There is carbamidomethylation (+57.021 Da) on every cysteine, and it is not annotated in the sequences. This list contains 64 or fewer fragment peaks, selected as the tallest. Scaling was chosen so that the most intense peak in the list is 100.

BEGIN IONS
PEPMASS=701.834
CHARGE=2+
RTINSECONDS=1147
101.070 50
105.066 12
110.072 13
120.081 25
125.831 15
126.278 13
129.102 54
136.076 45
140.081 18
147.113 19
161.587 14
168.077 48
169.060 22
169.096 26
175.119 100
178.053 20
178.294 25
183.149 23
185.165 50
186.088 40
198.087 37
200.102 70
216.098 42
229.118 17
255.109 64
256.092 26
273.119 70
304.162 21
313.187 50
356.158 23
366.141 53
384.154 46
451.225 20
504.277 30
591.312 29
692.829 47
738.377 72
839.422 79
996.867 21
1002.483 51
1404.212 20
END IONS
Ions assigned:
101.070,a1
120.081,imm. F
136.076,imm. Y
168.077,b2-H2O
169.060,b2-NH3
175.119,y1
186.088,b2
198.087,int. SQ-H2O
216.098,int. SQ
255.109,b3-H2O
256.092,b3-NH3
273.119,b3
304.162,y2
384.154,b4-NH3
504.277,y4
591.312,y5
692.829,prec-H2O++
738.377,y6
839.422,y7
1002.483,y8
Best candidate: QGSQYTFSSIER (near certain)
Chemical formula: C60H91N17O22 | Share of listed intensity explained: 62% | Bond coverage: 9 of 11 | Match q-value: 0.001 | Residues whose order the peaks leave open: Q1-G2, S9-I10

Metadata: Source organism: Xenopus laevis. Sample details: material: egg extract replicating chromatin; fraction: band 07. Protease: trypsin. Instrument used: Orbitrap Fusion Lumos.